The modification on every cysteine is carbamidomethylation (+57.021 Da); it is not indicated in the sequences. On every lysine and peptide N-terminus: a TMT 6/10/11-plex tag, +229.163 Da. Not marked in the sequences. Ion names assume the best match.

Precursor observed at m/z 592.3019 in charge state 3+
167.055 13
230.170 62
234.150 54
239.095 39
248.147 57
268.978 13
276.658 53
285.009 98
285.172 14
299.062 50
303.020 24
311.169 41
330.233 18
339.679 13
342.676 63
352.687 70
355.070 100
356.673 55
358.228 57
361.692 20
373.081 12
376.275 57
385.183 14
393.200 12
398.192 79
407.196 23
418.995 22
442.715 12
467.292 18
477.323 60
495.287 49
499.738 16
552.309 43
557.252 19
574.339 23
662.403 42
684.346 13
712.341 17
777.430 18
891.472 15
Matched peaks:
ion	m/z
y1 +K	376.275
y2 +T	477.323
y4 +AN	662.403
y5 +D	777.430
y6 +N	891.472
b1 +Q	358.228
b2 +H	495.287
b2²⁺	248.147
b3 +G	552.309
b3²⁺	276.658
b4 +C	712.341
b4²⁺	356.673
b5²⁺ +T	407.196
b6²⁺ +A	442.715
b7²⁺ +N	499.738
b8²⁺ +D	557.252
y3-NH3	574.339
b5-H2O²⁺	398.192
a1	330.233
a2	467.292
a4	684.346
whole tag	230.170
Match: QHGCTANDANTK
Estimated probability: 99%
Share of listed intensity explained: 54%; Bonds covered: 10 of 11; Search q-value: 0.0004; Protein's organism: Homo sapiens; Order not fixed by the main ion series: A9-N10

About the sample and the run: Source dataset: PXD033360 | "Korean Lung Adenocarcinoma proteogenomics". Origin (species): Homo sapiens. Experimental condition: material: lung tissue; clinical group: never-smoker lung adenocarcinoma without EGFR or ALK alteration; extract: tryptic peptides, high-pH reversed-phase fraction, global proteome; fraction: 2. The protease used was trypsin. Fragmentation: HCD; instrument: Q Exactive.